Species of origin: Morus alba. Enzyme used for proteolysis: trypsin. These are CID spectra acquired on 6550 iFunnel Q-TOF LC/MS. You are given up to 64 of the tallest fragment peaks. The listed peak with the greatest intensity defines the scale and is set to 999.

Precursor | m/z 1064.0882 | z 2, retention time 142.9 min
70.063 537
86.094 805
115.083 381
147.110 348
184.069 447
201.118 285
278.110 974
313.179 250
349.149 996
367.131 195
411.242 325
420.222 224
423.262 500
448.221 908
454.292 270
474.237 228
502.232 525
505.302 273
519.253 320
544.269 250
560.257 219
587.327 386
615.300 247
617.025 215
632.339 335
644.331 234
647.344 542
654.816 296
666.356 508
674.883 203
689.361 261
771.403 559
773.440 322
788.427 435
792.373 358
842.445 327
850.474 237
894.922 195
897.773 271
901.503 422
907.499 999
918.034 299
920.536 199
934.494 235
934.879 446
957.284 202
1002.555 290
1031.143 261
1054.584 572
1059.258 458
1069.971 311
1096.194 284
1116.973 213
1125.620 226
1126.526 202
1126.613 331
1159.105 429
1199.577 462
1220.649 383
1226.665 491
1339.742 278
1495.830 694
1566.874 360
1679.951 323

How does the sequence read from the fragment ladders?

Precursor: m/z 1064.0882; charge: 2+; neutral mass: 2126.162 Da.

Starting from water plus a proton (19.018), the y series reads from the C-terminus:
y1 147.110: +128.092 = K
y3 423.262: +276.152 = maybe L/I + Y; order not shown
y5 666.356: +243.094 = maybe D + Q, or E + N, or G + W; order not shown
y7 850.474: +184.118 = maybe A + L/I; order not shown
y8 907.499: +57.025 = G
y9 1054.584: +147.085 = F
y10 1125.620: +71.036 = A
y11 1226.665: +101.045 = T
y12 1339.742: +113.077 = L/I
y? 1495.830: +156.088 = maybe R, or G + V; order not shown
y? 1566.874: +71.044 = A
y? 1679.951: +113.077 = L/I
Final y -> MH+: 447.22 = residues not identified by this step

b ions read from the N-terminal end; the starting point is a proton (1.007):
b2 278.110: +277.103 = maybe N + Y; order not shown
b3 349.149: +71.039 = A
b4 448.221: +99.072 = V
b6 632.339: +184.118 = maybe A + L/I; order not shown
b7 689.361: +57.022 = G
b8 788.427: +99.066 = V
b9 901.503: +113.076 = L/I
b10 1002.555: +101.052 = T
b12 1220.649: +218.094 = maybe A + F; order not shown

These steps get as far as [gap 277.103]AVLAGVLTAFG[gap 184.118][gap 243.094][gap 276.152]K, leaving the gaps open. I and L are not distinguished.

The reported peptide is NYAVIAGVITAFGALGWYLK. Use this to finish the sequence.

The gap of 277.103 is NY, calculated 277.106.
The gap of 184.118 is AL, calculated 184.121.
The gap of 243.094 is GW, calculated 243.101.
The gap of 276.152 is YL, calculated 276.147.
The peptide's calculated mass is 2126.156 Da.

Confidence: 99%
Annotation: [(147.11, "y1"), (423.26, "y3"), (666.36, "y5"), (850.47, "y7"), (907.50, "y8"), (1054.58, "y9"), (1125.62, "y10"), (1226.67, "y11"), (1339.74, "y12"), (1495.83, "y14"), (1566.87, "y15"), (1679.95, "y16"), (278.11, "b2"), (349.15, "b3"), (448.22, "b4"), (632.34, "b6"), (689.36, "b7"), (788.43, "b8"), (901.50, "b9"), (1002.56, "b10"), (1220.65, "b12"), (544.27, "b5-NH3"), (771.40, "b8-NH3"), (420.22, "a4"), (86.09, "imm L/I")]